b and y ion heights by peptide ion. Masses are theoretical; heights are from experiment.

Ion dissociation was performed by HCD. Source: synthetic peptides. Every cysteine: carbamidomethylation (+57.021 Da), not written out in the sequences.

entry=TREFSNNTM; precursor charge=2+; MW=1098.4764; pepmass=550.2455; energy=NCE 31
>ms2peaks
150.0583; 44 y1 | 251.1060; 44 y2 | 258.1561; 9 b2 | 311.1532; 3 b5^2 | 368.1747; 4 b6^2
387.1987; 11 b3 | 425.1961; 18 b7^2 | 475.7200; 25 b8^2 | 534.2671; 41 b4 | 621.2991; 25 b5
735.3420; 72 b6 | 849.3849; 100 b7 | 950.4326; 23 b8
END

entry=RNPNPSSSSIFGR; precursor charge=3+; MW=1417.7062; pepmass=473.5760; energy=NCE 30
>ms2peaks
175.1190; 7 y1 | 232.1404; 7 y2 | 241.6271; 15 b4^2 | 246.6501; 1 y4^2 | 271.1513; 22 b2
290.1535; 4 b5^2 | 333.6695; 5 b6^2 | 379.2088; 34 y3 | 469.2405; 5 y9^2 | 482.2470; 100 b4
492.2929; 22 y4 | 579.3250; 27 y5 | 666.3569; 32 y6 | 753.3890; 62 y7 | 840.4210; 13 y8
927.4279; 3 b9 | 937.4738; 4 y9
END

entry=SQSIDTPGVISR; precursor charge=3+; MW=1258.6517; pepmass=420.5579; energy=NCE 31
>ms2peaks
175.1190; 22 y1 | 188.1212; 3 y3^2 | 216.0979; 38 b2 | 237.6554; 2 y4^2 | 262.1510; 34 y2
303.1299; 6 b3 | 314.6925; 9 y6^2 | 375.2350; 80 y3 | 416.2140; 1 b4 | 474.3035; 20 y4
531.3250; 100 y5 | 628.3777; 11 y6
END

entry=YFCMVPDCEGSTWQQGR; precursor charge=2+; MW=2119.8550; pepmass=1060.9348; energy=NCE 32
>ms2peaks
175.1190; 1 y1 | 232.1404; 5 y2 | 311.1390; 11 b2 | 360.1990; 5 y3 | 471.1697; 68 b3
488.2576; 7 y4 | 602.2101; 14 b4 | 674.3369; 5 y5 | 701.2786; 5 b5 | 710.7991; 11 y12^2
760.3334; 3 y13^2 | 775.3846; 4 y6 | 862.4166; 2 y7 | 919.4380; 11 y8 | 1048.4806; 4 y9
1208.5114; 14 y10 | 1323.5382; 2 y11 | 1420.5909; 100 y12 | 1519.6594; 4 y13
END